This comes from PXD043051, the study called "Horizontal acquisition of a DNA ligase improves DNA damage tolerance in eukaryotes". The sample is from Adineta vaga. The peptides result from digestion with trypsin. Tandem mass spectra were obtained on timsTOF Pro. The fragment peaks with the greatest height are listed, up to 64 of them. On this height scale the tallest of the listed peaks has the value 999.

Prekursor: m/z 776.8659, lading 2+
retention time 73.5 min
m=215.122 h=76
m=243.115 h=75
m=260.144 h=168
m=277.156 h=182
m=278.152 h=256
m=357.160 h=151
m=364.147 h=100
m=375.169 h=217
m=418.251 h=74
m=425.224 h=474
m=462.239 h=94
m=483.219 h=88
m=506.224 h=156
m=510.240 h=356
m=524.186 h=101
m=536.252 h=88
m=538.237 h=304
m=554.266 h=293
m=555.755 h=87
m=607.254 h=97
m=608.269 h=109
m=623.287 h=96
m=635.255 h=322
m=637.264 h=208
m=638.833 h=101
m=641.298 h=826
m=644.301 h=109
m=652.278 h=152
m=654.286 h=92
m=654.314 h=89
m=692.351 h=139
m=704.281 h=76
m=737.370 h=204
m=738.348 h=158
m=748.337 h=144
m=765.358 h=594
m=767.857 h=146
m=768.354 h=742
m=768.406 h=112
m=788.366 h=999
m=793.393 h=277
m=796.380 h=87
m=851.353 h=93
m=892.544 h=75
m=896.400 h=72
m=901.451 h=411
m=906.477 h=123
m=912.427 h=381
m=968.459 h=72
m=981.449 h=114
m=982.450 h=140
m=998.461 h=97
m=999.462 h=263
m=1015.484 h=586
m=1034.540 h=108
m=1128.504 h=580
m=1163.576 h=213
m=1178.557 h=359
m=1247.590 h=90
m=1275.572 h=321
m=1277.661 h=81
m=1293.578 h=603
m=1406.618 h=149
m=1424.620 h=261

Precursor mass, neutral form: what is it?
Applying (m/z − 1.00728) × 2 yields 1551.717 Da.

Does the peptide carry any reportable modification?
Negative.

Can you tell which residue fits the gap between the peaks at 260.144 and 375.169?
That is a gap of 115.025, so it matches aspartate (D) (residue mass 115.027).

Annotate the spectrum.
b2-NH3: 243.115
b2: 260.144
y2: 278.152
b3-H2O: 357.160
b3: 375.169
y3: 425.224
internal NLFS: 462.239
internal DYNL: 506.224
a4: 510.240
y4-H2O: 536.252
b4: 538.237
y4: 554.266
b9-H2O 2+: 555.755
y5-H2O: 623.287
b5-NH3: 635.255
y5: 641.298
b5: 652.278
a6: 737.370
b6-NH3: 748.337
b6: 765.358
prec-H2O 2+: 767.857
prec-NH3 2+: 768.354
y6: 788.366
y7: 901.451
b7: 912.427
b8-H2O: 981.449
b8-H2O isotope: 982.450
y8-NH3: 998.461
b8: 999.462
y8: 1015.484
b9: 1128.504
y9: 1178.557
b10: 1275.572
y10: 1293.578
b11: 1406.618
y11: 1424.620

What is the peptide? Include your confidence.
KMDYNLFSEFMK 0.99

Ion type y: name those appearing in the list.
y2, y3, y4, y5, y6, y7, y8, y9, y10 and y11.

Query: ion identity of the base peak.
m/z 788.366 is assigned as y6, that is, the last 6 residues (FSEFMK), charge 1+.

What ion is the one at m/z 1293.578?
m/z 1293.578 represents y10, namely the last 10 residues (DYNLFSEFMK), charge 1+.